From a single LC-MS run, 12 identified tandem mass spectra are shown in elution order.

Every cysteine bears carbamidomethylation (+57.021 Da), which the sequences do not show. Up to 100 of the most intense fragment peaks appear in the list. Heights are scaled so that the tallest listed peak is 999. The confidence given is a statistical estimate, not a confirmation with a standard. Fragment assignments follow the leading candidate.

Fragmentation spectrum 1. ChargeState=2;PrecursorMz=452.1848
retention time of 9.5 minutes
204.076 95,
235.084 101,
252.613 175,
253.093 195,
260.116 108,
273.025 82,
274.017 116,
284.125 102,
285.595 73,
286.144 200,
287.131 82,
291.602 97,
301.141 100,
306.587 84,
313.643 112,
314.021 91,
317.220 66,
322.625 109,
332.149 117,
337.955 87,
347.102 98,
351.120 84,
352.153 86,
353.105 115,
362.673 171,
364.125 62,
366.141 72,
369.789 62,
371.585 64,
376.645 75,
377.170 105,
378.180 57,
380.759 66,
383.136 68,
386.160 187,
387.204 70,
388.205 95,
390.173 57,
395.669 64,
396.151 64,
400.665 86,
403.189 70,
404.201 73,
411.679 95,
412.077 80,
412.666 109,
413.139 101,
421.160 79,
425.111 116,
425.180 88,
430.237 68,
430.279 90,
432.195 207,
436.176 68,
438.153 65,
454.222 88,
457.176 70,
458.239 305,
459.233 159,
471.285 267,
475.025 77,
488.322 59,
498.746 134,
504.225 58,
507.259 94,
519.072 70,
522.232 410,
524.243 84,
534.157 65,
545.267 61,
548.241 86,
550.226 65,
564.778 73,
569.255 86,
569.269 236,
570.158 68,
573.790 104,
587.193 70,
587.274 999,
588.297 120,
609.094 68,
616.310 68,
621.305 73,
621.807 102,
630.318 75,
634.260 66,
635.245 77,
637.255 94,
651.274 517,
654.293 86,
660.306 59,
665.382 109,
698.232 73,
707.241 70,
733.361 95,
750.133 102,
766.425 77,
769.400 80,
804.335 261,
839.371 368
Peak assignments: 522.232 [y4], 651.274 [y5], 253.093 [b2], 287.131 [y2-NH3], 458.239 [y4-CH4SO], 504.225 [y4-H2O], 252.613 [y4-H2O^2+], 587.274 [y5-CH4SO], 634.260 [y5-NH3], 386.160 [y6-NH3^2+], 235.084 [b2-H2O], 364.125 [b3-H2O], 291.602 [b5-H2O^2+]
What it could be:
1. DHEAM[Oxidation]ER	0.90
Share of listed intensity explained: 28%

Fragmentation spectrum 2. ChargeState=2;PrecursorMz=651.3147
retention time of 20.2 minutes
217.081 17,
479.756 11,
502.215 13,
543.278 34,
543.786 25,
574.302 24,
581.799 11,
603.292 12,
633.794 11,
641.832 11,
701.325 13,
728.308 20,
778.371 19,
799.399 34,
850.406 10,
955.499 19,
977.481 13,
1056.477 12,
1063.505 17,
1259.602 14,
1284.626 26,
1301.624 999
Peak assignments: 574.302 [y5], 543.278 [y9^2+], 217.081 [b2], 728.308 [b6], 1056.477 [b9], 1301.624 [p]
What it could be:
1. SEERPEWAAAR	0.90
Share of listed intensity explained: 81%

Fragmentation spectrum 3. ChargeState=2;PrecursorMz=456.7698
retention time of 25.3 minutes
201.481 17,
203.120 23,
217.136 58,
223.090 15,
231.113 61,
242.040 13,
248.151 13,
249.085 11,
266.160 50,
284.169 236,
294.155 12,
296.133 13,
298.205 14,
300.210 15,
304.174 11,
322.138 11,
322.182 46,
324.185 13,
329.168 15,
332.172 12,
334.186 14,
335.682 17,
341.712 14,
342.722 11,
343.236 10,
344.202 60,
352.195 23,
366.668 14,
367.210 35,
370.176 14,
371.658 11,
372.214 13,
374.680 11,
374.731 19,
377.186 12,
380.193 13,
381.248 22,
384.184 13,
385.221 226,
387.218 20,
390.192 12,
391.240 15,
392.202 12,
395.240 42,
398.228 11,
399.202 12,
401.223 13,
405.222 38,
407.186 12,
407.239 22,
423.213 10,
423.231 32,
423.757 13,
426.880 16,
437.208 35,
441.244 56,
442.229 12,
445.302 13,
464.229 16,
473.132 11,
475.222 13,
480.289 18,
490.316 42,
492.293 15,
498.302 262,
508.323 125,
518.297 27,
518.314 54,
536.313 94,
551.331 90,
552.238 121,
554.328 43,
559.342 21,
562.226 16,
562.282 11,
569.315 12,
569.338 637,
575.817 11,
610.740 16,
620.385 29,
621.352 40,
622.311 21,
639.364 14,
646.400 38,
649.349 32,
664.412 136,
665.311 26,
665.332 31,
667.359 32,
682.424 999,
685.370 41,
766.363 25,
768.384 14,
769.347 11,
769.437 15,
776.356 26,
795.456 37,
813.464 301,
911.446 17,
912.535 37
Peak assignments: 284.169 [y2], 385.221 [y3], 498.302 [y4], 569.338 [y5], 682.424 [y6], 341.712 [y6^2+], 813.464 [y7], 407.239 [y7^2+], 231.113 [b2], 344.202 [b3], 266.160 [y2-H2O], 367.210 [y3-H2O], 480.289 [y4-H2O], 551.331 [y5-H2O], 664.412 [y6-H2O], 795.456 [y7-H2O], 398.228 [y7-H2O^2+], 203.120 [a2], 912.535 [p], 334.186 [int LTH-H2O], 352.195 [int LTH], 423.231 [int ALTH]
What it could be:
1. VMLALTHK	0.99
Share of listed intensity explained: 64%

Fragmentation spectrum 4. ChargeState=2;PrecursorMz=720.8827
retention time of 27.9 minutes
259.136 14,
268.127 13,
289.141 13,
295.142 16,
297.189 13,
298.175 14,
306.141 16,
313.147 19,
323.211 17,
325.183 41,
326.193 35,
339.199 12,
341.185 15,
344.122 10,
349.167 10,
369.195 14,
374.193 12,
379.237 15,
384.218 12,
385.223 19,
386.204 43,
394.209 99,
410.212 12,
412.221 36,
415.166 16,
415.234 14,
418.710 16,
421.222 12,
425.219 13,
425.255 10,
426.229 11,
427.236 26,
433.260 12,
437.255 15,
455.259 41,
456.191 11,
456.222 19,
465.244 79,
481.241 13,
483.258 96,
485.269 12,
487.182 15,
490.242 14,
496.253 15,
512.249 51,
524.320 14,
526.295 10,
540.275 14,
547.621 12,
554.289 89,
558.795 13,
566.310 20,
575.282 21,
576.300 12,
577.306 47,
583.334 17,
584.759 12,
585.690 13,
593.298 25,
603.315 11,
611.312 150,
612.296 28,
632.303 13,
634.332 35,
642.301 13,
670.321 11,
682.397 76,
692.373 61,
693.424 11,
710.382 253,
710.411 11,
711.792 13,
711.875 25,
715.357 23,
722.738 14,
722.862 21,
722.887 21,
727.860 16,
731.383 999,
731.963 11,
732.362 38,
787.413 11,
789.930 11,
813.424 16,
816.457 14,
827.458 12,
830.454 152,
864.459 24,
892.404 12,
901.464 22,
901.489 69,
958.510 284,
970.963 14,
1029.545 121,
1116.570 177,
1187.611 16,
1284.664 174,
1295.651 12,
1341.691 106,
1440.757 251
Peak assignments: 577.306 [y5], 634.332 [y6], 731.383 [y7], 830.454 [y8], 901.489 [y9], 958.510 [y10], 1029.545 [y11], 1116.570 [y12], 558.795 [y12^2+], 1187.611 [y13], 1284.664 [y14], 1341.691 [y15], 325.183 [b4], 412.221 [b5], 483.258 [b6], 540.275 [b7], 611.312 [b8], 710.382 [b9], 864.459 [b11], 813.424 [y8-NH3], 394.209 [b5-H2O], 465.244 [b6-H2O], 593.298 [b8-H2O], 692.373 [b9-H2O], 455.259 [a6], 711.875 [p-H2O^2+], 1440.757 [p]
What it could be:
1. VGPASAGAVPGPAAYR	0.99
Share of listed intensity explained: 72%

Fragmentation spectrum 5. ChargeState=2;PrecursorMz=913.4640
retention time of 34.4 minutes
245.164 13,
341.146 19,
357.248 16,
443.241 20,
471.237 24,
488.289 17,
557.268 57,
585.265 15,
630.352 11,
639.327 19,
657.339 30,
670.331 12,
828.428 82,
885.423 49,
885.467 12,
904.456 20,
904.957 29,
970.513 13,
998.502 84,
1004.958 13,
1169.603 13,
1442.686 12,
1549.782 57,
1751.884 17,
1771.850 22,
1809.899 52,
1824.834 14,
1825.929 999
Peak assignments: 357.248 [y3], 488.289 [y4], 828.428 [y7], 1169.603 [y10], 1549.782 [y14], 471.237 [b4], 657.339 [b6], 885.423 [b8], 998.502 [b9], 639.327 [b6-H2O], 443.241 [a4], 970.513 [a9], 904.456 [p-H2O^2+], 904.957 [p-NH3^2+], 1825.929 [p], 341.146 [int PQD]
What it could be:
1. YLGHSVNNIPQDMLPK	0.90
Share of listed intensity explained: 86%

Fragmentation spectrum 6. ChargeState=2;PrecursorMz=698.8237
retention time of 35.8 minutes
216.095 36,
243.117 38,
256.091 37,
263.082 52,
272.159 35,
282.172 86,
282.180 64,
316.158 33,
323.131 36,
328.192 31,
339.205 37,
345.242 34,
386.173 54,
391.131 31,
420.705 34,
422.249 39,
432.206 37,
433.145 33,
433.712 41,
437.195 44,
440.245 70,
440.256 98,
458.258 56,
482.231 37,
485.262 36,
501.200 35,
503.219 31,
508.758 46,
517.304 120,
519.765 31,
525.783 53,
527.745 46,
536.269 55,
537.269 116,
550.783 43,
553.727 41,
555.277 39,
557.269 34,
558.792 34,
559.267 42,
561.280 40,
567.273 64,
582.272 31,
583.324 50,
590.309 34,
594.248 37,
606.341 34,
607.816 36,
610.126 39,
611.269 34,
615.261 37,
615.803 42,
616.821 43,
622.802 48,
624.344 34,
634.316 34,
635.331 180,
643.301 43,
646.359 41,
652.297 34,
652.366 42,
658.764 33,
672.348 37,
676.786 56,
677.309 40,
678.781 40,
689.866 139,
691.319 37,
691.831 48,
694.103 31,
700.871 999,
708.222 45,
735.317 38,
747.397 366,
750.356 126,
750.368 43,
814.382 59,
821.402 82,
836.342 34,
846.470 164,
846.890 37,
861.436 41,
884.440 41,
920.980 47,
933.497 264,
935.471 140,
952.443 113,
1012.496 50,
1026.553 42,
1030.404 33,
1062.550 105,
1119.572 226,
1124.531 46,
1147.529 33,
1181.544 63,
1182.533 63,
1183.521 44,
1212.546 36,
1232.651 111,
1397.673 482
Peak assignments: 437.195 [y3], 536.269 [y4], 635.331 [y5], 750.368 [y6], 821.402 [y7], 952.443 [y8], 1124.531 [y10], 1181.544 [y11], 216.095 [b2], 582.272 [y11-H2O^2+], 256.091 [b3-NH3]
What it could be:
1. SQGATMADVVMMR	0.90
Share of listed intensity explained: 10%

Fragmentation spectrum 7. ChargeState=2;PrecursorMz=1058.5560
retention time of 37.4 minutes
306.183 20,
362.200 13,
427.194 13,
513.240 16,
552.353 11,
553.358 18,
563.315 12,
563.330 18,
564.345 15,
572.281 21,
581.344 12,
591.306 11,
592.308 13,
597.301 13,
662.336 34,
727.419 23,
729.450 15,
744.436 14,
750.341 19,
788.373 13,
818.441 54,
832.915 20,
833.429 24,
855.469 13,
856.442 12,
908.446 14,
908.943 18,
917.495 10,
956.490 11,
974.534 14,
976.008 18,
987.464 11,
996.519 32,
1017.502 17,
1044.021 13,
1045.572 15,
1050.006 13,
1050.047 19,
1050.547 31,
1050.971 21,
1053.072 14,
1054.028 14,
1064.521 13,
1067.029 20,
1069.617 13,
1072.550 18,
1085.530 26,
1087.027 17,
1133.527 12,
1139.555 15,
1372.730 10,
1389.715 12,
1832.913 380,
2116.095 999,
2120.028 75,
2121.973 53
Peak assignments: 362.200 [y4], 591.306 [y6], 662.336 [y7], 818.441 [y9], 917.495 [y10], 974.534 [y11], 1045.572 [y12], 1389.715 [y15], 832.915 [y17^2+], 1832.913 [y19], 727.419 [b7], 855.469 [b8], 572.281 [y13-NH3^2+], 908.446 [y19-NH3^2+], 563.315 [b6-NH3], 1050.047 [p-NH3^2+], 2116.095 [p], 908.943 [y19-NH3^2+ 13C], 1050.547 [p-NH3^2+ 13C]
What it could be:
1. LGIPAQFQTDAGVGVATQGSAK	0.99
Share of listed intensity explained: 71%

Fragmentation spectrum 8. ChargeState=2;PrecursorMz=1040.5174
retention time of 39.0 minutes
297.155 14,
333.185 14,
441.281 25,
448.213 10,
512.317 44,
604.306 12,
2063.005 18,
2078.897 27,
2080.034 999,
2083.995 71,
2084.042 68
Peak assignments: 333.185 [y3], 448.213 [y4], 604.306 [y6], 441.281 [b4], 512.317 [b5], 2080.034 [p]
What it could be:
1. KNVVAPEDIFEAYGVDSAR	0.90
Share of listed intensity explained: 85%

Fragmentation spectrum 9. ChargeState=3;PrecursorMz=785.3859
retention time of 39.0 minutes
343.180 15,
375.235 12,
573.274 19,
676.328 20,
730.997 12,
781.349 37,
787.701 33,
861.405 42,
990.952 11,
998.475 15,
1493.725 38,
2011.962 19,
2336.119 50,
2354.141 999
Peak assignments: 375.235 [y3], 676.328 [y6], 861.405 [y8], 998.475 [y9], 573.274 [y10^2+], 2011.962 [y18], 1493.725 [b12], 781.349 [b6-NH3], 2354.141 [p]
What it could be:
1. WRPDWGGQLLFHNAEGDVTR	0.90
Share of listed intensity explained: 91%

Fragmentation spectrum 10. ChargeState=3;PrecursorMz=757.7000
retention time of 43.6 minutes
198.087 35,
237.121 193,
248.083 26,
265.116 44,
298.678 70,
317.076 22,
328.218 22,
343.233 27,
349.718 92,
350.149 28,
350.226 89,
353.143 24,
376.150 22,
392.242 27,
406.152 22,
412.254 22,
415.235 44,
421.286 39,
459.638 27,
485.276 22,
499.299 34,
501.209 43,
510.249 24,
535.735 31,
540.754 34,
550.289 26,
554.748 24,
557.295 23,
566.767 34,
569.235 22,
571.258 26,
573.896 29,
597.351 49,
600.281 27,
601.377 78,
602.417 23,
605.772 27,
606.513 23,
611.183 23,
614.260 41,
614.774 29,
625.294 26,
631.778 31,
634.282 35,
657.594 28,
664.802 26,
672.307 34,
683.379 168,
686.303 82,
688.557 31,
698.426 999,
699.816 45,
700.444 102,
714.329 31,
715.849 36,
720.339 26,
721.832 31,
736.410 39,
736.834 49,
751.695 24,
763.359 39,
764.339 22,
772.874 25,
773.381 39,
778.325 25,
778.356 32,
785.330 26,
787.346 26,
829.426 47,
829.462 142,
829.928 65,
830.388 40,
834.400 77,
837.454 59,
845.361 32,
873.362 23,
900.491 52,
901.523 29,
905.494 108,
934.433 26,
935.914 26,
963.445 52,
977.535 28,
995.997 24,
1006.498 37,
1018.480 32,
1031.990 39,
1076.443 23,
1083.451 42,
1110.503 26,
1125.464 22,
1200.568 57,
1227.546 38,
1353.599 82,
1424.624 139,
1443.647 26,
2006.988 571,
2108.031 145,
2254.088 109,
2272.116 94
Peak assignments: 601.377 [y5], 698.426 [y6], 349.718 [y6^2+], 829.462 [y7], 415.235 [y7^2+], 900.491 [y8], 772.874 [y14^2+], 829.426 [y15^2+], 2006.988 [y17], 2108.031 [y18], 265.116 [b2], 614.260 [b4], 1227.546 [b9], 686.303 [b11^2+], 721.832 [b12^2+], 787.346 [b13^2+], 485.276 [y9-H2O^2+], 540.754 [b8-H2O^2+], 1353.599 [b11-H2O], 1424.624 [b12-H2O], 778.325 [b13-H2O^2+], 237.121 [a2], 751.695 [p-H2O^3+], 350.149 [int YW], 501.209 [int HYAE], 773.381 [y14^2+ 13C], 829.928 [y15^2+ 13C]
What it could be:
1. YTYWLHYAEGSAMPPLLMK	0.99
Share of listed intensity explained: 53%

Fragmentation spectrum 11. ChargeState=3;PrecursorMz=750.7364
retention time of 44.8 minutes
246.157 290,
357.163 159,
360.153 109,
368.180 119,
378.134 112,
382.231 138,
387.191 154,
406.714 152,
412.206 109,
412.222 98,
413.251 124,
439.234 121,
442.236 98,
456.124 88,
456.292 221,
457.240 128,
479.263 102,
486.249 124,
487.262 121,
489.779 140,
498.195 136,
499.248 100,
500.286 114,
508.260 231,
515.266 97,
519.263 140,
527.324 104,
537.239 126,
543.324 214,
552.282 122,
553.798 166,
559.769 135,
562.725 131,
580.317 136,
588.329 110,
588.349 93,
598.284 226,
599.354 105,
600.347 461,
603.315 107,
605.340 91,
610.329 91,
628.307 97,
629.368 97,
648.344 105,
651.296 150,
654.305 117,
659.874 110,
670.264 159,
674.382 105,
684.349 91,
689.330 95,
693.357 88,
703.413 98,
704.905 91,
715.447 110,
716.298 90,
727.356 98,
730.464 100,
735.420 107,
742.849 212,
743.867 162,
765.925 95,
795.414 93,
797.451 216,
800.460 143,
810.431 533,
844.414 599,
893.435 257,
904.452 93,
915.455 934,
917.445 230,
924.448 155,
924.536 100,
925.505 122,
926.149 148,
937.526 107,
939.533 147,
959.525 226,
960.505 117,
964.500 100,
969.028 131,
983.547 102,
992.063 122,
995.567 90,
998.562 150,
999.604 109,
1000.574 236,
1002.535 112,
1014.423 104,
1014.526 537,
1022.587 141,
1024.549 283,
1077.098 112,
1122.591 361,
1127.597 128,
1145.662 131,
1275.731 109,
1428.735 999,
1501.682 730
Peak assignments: 246.157 [y2], 456.292 [y4], 543.324 [y5], 600.347 [y6], 844.414 [y8], 915.455 [y9], 1014.526 [y10], 1127.597 [y11], 969.028 [y19^2+], 1024.549 [b10], 499.248 [y10-NH3^2+], 960.505 [y19-NH3^2+], 893.435 [b9-H2O], 598.284 [int PLDNSA]
What it could be:
1. ALEPLDNSAIVLVAEDGSPIAR	0.90
Share of listed intensity explained: 26%

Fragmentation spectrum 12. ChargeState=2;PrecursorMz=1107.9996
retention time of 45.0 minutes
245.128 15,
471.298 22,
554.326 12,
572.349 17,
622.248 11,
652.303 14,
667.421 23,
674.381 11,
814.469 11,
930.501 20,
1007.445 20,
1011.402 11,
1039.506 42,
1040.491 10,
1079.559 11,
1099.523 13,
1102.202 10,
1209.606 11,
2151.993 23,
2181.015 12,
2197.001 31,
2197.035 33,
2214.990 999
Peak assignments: 652.303 [y5], 1011.402 [y8], 245.128 [b2], 471.298 [b4], 572.349 [b5], 814.469 [b7], 554.326 [b5-H2O], 667.421 [b6-H2O], 2214.990 [p]
What it could be:
1. FPILTIEDGM[Oxidation]AEDDFDGWK	0.90
Share of listed intensity explained: 81%
Further peaks fit a co-eluting peptide: TYNNEANTVAVSDYATVDLR/2 at m/z 1108.53, with 622.248 [b5], 674.381 [y6], 1007.445 [b9], 1039.506 [y9], 1209.606 [y11]

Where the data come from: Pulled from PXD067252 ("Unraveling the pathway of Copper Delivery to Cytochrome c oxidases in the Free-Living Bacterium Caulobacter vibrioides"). The biological source of the sample is Caulobacter vibrioides NA1000. Recorded for this sample: strain: NA1000; material: whole cells. Peptides were produced with trypsin as the protease. The spectra were recorded on timsTOF Pro.